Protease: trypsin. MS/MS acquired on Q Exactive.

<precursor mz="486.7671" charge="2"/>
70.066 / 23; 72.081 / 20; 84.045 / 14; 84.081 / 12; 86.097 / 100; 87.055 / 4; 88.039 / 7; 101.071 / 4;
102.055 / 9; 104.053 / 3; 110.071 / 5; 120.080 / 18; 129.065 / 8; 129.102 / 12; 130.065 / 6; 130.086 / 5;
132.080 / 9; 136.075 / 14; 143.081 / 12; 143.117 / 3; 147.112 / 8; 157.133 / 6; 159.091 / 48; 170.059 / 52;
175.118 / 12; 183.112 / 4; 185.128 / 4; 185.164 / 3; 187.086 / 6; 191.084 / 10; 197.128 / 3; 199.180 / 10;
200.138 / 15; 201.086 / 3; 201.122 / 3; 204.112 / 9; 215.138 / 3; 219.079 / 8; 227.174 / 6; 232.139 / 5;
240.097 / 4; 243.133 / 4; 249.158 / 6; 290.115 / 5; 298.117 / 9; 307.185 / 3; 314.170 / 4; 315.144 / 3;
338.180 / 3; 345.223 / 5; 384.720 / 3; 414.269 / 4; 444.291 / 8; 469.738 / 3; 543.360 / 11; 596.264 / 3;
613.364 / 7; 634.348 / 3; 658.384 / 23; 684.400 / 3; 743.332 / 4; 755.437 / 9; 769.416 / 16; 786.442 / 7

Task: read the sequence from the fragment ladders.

Neutral precursor mass: 971.520 Da, from m/z 486.7671 at charge 2+.

The y series goes from the C-terminus, and its starting value is water plus a proton (19.018):
y1 175.118: +156.100 = R
y2 232.139: +57.021 = G
y3 345.223: +113.084 = L/I
y4 444.291: +99.068 = V
y5 543.360: +99.069 = V
y6 658.384: +115.024 = D
y7 786.442: +128.058 = Q
Final y -> MH+: 186.08 = W

With a calculated mass of 971.519 Da, WQDVVLGR is the matched peptide. Telling L from I takes more than these masses.

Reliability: high, 99%
Ion assignments:
mz,ion
72.081,imm. V
84.045,imm. Q-NH3
86.097,imm. L/I
88.039,imm. D
101.071,imm. Q
159.091,imm. W
175.118,y(1)
232.139,y(2)
298.117,b(2)-NH3
314.170,internal DVV
315.144,b(2)
345.223,y(3)
384.720,y(7)-H2O^2+
444.291,y(4)
543.360,y(5)
658.384,y(6)
769.416,y(7)-NH3
786.442,y(7)
Probably mixed in: SMAAPDLLR, 2+, precursor 487.26. Ions: b(2) 219.079, b(3) 290.115, y(5) 613.364, y(6) 684.400, y(7) 755.437